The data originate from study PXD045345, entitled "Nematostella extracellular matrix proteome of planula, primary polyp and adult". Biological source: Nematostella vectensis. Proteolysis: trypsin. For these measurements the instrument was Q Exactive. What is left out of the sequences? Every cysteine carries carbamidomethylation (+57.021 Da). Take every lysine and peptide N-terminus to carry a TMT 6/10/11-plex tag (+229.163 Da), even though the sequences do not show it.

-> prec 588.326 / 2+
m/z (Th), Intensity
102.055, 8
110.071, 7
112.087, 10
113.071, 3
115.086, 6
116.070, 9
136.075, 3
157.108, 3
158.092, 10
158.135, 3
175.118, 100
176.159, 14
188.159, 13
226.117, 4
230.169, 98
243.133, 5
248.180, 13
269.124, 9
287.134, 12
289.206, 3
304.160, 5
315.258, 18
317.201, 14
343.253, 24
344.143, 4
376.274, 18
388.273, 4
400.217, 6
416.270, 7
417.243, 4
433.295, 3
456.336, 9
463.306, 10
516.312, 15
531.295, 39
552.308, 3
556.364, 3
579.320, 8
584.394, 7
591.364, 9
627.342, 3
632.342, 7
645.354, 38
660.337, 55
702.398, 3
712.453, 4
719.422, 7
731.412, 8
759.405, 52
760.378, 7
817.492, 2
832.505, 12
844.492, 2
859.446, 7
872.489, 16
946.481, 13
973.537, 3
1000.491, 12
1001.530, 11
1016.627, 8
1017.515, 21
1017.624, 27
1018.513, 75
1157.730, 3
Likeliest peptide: SVDEVIER
Probability correct: 99%
Next best: none in contention
Formula: C47[13C]4H87N12[15N]O18
Calculated monoisotopic mass: 1174.6397 Da
Share of listed intensity explained: 60%
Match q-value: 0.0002
Precursor neutral mass: 1174.637 Da
Residues the ladder does not order: none
Peak assignments: y1+ (175.12) | y2+ (304.16) | y3+ (417.24) | y4+ (516.31) | y5+ (645.35) | y6+ (760.38) | y7+ (859.45) | b1+ (317.20) | b2+ (416.27) | b3+ (531.30) | b4+ (660.34) | b5+ (759.41) | b6+ (872.49) | b7+ (1001.53) | y1-H2O+ (157.11) | y1-NH3+ (158.09) | y2-NH3+ (287.13) | y3-NH3+ (400.22) | y5-H2O+ (627.34) | a1+ (289.21) | a2+ (388.27) | a4+ (632.34) | a5+ (731.41) | a6+ (844.49) | a7+ (973.54) | prec-H2O++ (579.32) | internal IE (243.13) | internal VDE (344.14) | immonium E (102.06) | immonium R-NH3 (112.09) | cleaved tag (230.17)